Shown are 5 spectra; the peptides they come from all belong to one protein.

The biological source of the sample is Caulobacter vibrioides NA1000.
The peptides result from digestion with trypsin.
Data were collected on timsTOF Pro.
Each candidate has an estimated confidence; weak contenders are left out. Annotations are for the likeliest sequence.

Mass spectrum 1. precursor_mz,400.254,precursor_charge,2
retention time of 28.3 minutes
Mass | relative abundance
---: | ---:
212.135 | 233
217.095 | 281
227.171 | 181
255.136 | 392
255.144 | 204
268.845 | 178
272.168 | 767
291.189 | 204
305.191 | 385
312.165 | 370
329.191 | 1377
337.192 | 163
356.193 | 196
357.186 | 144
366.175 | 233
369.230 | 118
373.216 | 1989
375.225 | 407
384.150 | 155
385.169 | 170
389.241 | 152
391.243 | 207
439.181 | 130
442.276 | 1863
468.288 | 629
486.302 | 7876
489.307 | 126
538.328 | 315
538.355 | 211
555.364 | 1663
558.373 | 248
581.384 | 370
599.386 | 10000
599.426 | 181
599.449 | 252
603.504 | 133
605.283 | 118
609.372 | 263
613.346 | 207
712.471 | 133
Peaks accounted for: 272.168 is y2, 373.216 is y3, 486.302 is y4, 599.386 is y5, 712.471 is y6, 255.144 is y2-NH3, 356.193 is y3-NH3, 468.288 is y4-H2O, 581.384 is y5-H2O, 291.189 is y5-H2O²⁺, 391.243 is p-H2O²⁺
Sequences that fit:
1) SLIITPR (high, 99%)

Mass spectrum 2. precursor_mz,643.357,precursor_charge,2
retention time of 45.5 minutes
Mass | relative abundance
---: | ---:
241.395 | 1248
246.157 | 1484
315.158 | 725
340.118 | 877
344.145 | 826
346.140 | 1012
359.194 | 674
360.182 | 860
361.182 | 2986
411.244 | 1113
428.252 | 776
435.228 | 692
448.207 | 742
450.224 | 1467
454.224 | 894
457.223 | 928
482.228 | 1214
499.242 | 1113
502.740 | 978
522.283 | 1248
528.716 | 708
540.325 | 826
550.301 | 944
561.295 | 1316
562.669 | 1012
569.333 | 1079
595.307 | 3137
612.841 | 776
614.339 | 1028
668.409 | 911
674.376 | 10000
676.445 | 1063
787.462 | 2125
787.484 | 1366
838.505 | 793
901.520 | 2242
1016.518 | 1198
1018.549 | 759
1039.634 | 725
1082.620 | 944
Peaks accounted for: 246.157 is y2, 361.182 is y3, 448.207 is y4, 561.295 is y5, 674.376 is y6, 787.462 is y7, 901.520 is y8, 1016.518 is y9, 499.242 is b5, 838.505 is b8, 482.228 is b5-NH3, 595.307 is b6-NH3
Sequences that fit:
1) GVLDNILISDAR (high, 99%)

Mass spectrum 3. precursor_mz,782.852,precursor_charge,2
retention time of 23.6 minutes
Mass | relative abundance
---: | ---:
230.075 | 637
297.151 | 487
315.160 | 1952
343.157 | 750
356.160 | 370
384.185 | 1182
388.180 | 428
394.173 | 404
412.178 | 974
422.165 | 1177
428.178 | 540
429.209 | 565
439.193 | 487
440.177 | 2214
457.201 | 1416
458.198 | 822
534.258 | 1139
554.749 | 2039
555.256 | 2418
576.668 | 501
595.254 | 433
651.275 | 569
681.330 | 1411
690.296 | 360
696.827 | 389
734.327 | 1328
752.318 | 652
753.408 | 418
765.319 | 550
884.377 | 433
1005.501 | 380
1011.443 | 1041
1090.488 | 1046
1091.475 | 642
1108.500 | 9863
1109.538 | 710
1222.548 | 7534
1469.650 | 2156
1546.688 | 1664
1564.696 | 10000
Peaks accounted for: 534.258 is y5, 681.330 is y6, 1011.443 is y9, 1108.500 is y10, 554.749 is y10²⁺, 1222.548 is y11, 696.827 is y13²⁺, 230.075 is b3, 343.157 is b4, 457.201 is b5, 884.377 is b9, 1090.488 is y10-H2O, 1091.475 is y10-NH3, 439.193 is b5-H2O, 440.177 is b5-NH3, 651.275 is b7-NH3, 752.318 is b8-NH3, 429.209 is a5, 1564.696 is p, 428.178 is internal PNTD, 555.256 is y10²⁺ isotope
Sequences that fit:
1) GDGLNPNTDFSQGSR (high, 99%)

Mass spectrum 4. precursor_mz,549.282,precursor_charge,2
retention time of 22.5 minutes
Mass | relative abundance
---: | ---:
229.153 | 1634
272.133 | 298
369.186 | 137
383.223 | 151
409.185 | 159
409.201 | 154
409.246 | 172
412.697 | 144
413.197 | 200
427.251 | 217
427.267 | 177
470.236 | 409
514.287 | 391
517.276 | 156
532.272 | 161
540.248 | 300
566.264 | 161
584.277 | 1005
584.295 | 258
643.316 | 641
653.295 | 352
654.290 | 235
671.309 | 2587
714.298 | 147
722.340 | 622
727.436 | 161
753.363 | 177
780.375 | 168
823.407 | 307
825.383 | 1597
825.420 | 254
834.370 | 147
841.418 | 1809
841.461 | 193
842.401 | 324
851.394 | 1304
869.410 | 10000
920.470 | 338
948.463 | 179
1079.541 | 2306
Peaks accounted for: 229.153 is y2, 427.251 is y4, 514.287 is y5, 272.133 is b2, 369.186 is b3, 470.236 is b4, 584.277 is b5, 671.309 is b6, 869.410 is b8, 409.246 is y4-H2O, 566.264 is b5-H2O, 653.295 is b6-H2O, 654.290 is b6-NH3, 851.394 is b8-H2O, 948.463 is b9-H2O, 643.316 is a6, 841.418 is a8
Sequences that fit:
1) RDPTNSPTPL (high, 99%)

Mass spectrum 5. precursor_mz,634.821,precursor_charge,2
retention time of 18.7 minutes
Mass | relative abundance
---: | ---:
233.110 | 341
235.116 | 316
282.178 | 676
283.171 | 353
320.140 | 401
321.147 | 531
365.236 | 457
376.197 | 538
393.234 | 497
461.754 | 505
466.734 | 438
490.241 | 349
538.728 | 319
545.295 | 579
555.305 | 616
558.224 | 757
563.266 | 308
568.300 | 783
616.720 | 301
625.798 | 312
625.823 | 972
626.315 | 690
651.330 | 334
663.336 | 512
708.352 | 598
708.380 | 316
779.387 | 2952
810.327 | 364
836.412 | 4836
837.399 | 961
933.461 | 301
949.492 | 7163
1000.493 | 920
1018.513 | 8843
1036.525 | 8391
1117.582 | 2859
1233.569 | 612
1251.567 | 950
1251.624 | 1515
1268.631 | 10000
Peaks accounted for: 233.110 is y2, 320.140 is y3, 393.234 is b3, 651.330 is b6, 708.352 is b7, 779.387 is b8, 836.412 is b9, 949.492 is b10, 1036.525 is b11, 568.300 is b12²⁺, 466.734 is b10-NH3²⁺, 1018.513 is b11-H2O, 1117.582 is b12-H2O, 365.236 is a3, 1268.631 is p
Sequences that fit:
1) RHVGSNGAGLSVD (high, 99%)

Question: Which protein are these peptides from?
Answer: TonB-dependent outer membrane receptor ChvT (chvT, A0A0H3CCA6).

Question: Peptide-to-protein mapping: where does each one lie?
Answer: RDPTNSPTPL (53-62), RHVGSNGAGLSVD (128-140), GVLDNILISDAR (257-268), GDGLNPNTDFSQGSR (350-364), SLIITPR (837-843).

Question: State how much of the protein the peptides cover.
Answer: The peptides cover 57 of the 1093 residues, i.e. 5%.